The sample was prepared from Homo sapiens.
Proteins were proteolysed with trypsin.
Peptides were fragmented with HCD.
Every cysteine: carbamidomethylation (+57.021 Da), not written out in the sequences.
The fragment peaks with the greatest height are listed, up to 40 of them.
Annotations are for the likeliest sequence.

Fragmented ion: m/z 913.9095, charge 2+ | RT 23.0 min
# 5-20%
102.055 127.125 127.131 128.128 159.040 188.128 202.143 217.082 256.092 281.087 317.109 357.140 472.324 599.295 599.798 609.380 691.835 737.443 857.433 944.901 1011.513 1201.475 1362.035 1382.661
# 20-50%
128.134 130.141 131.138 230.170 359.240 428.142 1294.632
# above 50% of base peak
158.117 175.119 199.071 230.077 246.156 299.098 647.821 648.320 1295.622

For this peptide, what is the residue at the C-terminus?
Arginine, written R.

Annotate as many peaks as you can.
immonium E 102.055
b1 159.040
y1 175.119
internal SE-H2O 199.071
internal SE 217.082
b2 230.077
y2 246.156
b3-H2O 299.098
b3 317.109
y3 359.240
b4-H2O 428.142
y4 472.324
y10++ 599.295
y10++ M+1 599.798
y5 609.380
y11++ 647.821
y11++ M+1 648.320
y6 737.443
y8 1011.513
y11 1294.632

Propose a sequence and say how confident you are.
[Carbamyl]-DASESPGENCQHLLAR (confident)

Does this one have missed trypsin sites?
No site was missed.